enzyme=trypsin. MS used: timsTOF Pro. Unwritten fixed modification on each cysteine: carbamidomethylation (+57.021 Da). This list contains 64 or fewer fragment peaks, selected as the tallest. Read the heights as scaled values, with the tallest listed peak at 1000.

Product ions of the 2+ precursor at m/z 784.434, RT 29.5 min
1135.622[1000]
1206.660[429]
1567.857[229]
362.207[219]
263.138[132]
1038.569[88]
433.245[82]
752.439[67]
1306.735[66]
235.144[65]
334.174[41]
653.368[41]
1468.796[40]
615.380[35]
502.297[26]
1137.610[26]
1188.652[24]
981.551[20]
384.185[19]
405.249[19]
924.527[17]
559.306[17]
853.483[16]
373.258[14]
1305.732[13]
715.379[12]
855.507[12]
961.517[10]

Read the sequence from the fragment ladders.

The 2+ precursor ion, m/z 784.434, has neutral mass 1566.853 Da.

y ions: C-terminus first, starting mass water plus a proton (19.018):
y ion 373.258: +354.240 = a gap that this step does not resolve
y ion 502.297: +129.039 = E
y ion 615.380: +113.083 = L/I
y ion 752.439: +137.059 = H
y ion 853.483: +101.044 = T
y ion 924.527: +71.044 = A
y ion 981.551: +57.024 = G
y ion 1038.569: +57.018 = G
y ion 1135.622: +97.053 = P
y ion 1206.660: +71.038 = A
y ion 1305.732: +99.072 = V
y ion 1468.796: +163.064 = Y
The gap from the last y ion to the whole peptide (MH+) is 99.06, which corresponds to V

Reading from the N-terminal end, the b series starts at a proton (1.007):
b2 263.138: +262.131 = tentatively V + Y, order unknown
b3 362.207: +99.069 = V
b4 433.245: +71.038 = A
b ion 715.379: +282.134 = a gap that this step does not resolve

These singly charged ions give only part of the sequence: VYVAPGGATHLE[354.240 Da]. L is written for L/I.

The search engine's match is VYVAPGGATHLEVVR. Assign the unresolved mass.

The gap of 354.240 is VVR, calculated 354.238.
The peptide's calculated mass is 1566.852 Da.

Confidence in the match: firm
Peaks accounted for:
1135.622  y11
1206.660  y12
1567.857  prec
362.207  b3
263.138  b2
1038.569  y10
433.245  b4
752.439  y6
235.144  a2
334.174  internal YVA
653.368  y13^2
1468.796  y14
615.380  y5
502.297  y4
1188.652  y12-H2O
981.551  y9
405.249  a4
924.527  y8
559.306  y11-H2O^2
853.483  y7
373.258  y3
1305.732  y13
715.379  b8